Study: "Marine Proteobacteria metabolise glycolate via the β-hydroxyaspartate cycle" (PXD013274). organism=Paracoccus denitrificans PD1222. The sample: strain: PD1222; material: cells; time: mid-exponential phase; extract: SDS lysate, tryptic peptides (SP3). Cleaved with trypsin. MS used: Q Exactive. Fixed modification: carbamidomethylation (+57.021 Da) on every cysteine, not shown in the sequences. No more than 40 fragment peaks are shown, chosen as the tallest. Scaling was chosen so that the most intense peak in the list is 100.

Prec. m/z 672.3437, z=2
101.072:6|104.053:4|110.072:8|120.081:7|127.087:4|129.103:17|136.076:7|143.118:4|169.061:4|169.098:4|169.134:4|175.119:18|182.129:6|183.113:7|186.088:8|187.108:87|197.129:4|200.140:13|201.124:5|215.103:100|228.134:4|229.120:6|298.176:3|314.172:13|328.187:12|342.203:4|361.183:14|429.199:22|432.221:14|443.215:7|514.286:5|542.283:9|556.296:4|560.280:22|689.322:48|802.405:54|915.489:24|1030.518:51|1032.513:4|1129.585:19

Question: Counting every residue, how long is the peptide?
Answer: 12 amino acid residues.

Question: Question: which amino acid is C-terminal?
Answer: R, arginine.

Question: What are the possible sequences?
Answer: DVVDLLEQAGER - 99%

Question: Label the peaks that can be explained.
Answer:
ion	m/z
imm. Q	101.072
y1	175.119
a2	187.108
int. DL-CO	201.124
b2	215.103
int. DL	229.120
b3	314.172
int. VDL	328.187
int. DLL	342.203
y3	361.183
b4	429.199
y4	432.221
a5	514.286
b5	542.283
y10-H2O++	556.296
y5	560.280
y6	689.322
y7	802.405
y8	915.489
y9	1030.518
y10	1129.585

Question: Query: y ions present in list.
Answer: y1, y3, y4, y5, y6, y7, y8, y9 and y10.

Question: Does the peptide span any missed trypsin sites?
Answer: None were missed.

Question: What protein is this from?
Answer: Citrate (Pro-3S)-lyase (Pden_0799, A1B067), residues 111 to 122.